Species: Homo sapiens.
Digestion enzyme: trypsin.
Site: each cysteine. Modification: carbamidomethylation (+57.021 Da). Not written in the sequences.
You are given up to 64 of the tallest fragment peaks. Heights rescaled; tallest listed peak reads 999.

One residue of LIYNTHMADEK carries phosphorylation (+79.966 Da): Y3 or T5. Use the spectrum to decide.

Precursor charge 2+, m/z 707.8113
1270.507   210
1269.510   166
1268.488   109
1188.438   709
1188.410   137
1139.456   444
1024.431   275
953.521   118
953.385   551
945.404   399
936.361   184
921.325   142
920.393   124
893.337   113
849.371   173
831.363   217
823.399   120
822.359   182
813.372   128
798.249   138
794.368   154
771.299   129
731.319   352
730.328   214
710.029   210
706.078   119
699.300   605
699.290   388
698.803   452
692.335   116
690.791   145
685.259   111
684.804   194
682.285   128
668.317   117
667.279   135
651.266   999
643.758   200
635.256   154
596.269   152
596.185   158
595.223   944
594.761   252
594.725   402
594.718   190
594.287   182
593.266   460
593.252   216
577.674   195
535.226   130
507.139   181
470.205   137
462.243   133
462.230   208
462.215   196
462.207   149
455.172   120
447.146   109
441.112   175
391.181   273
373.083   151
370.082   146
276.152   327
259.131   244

The location is Y3: LIY[Phospho]NTHMADEK. Take b3 at 470.205, y7 at 831.363 and y8 at 945.404: this evidence fits Y3 and not T5.

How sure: confident
Matched peaks: {"259.131": "y2-NH3", "276.152": "y2", "391.181": "y3", "455.172": "internal HMAD", "462.215": "y4", "470.205": "b3", "593.266": "y5", "594.725": "y9 2+", "596.185": "internal Y[Phospho]NTH", "651.266": "y10 2+", "667.279": "b5-H2O", "698.803": "precursor-H2O 2+", "699.290": "precursor-NH3 2+", "699.300": "precursor-H2O 2+ isotope", "730.328": "y6", "813.372": "y7-H2O", "822.359": "b6", "831.363": "y7", "936.361": "b7-NH3", "945.404": "y8", "953.385": "b7", "1024.431": "b8", "1139.456": "b9", "1188.438": "y9", "1268.488": "b10"}